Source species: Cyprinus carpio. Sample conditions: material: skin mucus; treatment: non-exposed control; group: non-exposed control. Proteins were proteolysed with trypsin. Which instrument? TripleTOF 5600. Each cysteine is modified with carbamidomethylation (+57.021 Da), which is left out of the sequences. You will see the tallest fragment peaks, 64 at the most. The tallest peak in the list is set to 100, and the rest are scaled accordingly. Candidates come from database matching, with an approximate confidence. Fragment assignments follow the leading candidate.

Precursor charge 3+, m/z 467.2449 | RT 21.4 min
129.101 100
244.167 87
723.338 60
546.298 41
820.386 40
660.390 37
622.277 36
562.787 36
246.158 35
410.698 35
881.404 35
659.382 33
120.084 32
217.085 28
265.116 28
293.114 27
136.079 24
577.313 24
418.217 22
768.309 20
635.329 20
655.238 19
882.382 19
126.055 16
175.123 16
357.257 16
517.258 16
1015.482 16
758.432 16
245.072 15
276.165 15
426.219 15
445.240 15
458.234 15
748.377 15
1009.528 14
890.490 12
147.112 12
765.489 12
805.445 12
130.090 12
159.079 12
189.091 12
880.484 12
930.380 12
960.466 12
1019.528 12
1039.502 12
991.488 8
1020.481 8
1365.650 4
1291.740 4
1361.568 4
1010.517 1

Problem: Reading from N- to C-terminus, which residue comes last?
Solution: K (lysine).

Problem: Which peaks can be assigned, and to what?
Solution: y1 +K = 147.112; y2 +P = 244.167; y3 +L = 357.257; y8 = 880.484; y9 +E = 1009.528; y10²⁺ +D = 562.787; b2 +FK = 276.165; b8 = 930.380; y1-H2O = 129.101; Imm-F = 120.084

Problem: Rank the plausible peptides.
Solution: FKDEDGTHLLPK [0.99]

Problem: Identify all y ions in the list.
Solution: y1, y2, y3, y8, y9 and y10.

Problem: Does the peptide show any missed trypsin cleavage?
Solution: The missed-cleavage count is 1, with no cut after K2.